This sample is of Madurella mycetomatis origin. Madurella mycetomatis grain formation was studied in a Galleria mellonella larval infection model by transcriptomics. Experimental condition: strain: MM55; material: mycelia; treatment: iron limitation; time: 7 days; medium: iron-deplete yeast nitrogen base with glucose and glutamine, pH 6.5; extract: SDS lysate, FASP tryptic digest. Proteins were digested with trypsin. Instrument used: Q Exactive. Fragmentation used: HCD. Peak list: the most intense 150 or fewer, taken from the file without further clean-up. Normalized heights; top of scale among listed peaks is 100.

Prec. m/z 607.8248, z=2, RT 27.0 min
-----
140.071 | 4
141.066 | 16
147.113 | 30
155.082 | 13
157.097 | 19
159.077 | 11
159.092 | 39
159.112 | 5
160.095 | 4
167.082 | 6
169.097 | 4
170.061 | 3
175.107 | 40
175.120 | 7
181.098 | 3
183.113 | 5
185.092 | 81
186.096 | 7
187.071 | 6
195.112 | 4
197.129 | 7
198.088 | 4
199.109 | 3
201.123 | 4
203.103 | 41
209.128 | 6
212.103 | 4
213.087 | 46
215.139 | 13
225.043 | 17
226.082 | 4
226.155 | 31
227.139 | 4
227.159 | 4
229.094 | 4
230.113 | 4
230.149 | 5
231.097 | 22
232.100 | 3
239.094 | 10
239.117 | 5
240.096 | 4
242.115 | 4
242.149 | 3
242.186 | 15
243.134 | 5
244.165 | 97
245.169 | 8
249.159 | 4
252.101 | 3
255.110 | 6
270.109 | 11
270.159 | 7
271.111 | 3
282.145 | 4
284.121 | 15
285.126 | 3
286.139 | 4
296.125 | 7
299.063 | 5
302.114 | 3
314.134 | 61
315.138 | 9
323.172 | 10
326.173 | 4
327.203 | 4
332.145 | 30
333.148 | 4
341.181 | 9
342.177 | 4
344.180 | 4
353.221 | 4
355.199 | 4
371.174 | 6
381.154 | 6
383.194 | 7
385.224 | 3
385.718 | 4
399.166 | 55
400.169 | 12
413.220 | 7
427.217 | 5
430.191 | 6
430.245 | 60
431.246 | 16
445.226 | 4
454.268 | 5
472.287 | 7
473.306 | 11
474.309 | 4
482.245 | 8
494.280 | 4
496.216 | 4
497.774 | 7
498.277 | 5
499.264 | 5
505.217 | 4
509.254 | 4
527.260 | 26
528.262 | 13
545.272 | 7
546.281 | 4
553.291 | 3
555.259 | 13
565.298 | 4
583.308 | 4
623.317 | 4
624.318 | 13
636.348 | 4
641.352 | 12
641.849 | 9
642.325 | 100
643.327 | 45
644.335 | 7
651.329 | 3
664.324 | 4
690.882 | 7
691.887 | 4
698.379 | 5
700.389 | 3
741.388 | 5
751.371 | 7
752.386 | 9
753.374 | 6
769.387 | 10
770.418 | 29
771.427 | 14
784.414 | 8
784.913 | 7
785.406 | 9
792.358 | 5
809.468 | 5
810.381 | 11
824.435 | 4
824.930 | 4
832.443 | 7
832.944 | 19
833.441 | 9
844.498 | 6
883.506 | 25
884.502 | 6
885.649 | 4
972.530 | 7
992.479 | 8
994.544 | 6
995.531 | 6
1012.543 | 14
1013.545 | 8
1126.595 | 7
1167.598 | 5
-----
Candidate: TTELKPDWPK (0.99)
Molecular formula: C56H87N13O17; Monoisotopic mass: 1213.6343 Da; Backbone bonds with an ion: 8 of 9; Protein match: Heat shock protein sti1 (MMYC01_203500, A0A175W6P7); Precursor neutral mass: 1213.635 Da
Explained peaks:
ion	m/z
y1	147.113
y2	244.165
y3	430.245
y4	545.272
y5	642.325
y6	770.418
y6++	385.718
y7	883.506
y8	1012.543
b2	203.103
b3	332.145
b4	445.226
b7	785.406
y2-H2O	226.155
y2-NH3	227.139
y3-NH3	413.220
y4-H2O	527.260
y5-H2O	624.318
y8-H2O	994.544
y8-H2O++	497.774
b2-H2O	185.092
b3-H2O	314.134
b4-H2O	427.217
a2	175.107
PD internal	213.087
EL-CO internal	215.139
TE internal	231.097
LK internal	242.186
EL internal	243.134
DW internal	302.114
TEL-H2O internal	326.173
KPD internal	341.181
TEL internal	344.180
PDW internal	399.166
LKPD internal	454.268
PDWP internal	496.216
W immonium	159.092
W immonium iso1	160.095
b2-H2O iso1	186.096
y2-H2O iso1	227.159
TE internal iso1	232.100
y2 iso1	245.169
b3-H2O iso1	315.138
b3 iso1	333.148
PDW internal iso1	400.169
y3 iso1	431.246
y8-H2O++ iso1	498.277
y4-H2O iso1	528.262
y5 iso1	643.327
y5 iso2	644.335
y6 iso1	771.427
y7 iso1	884.502
y8 iso1	1013.545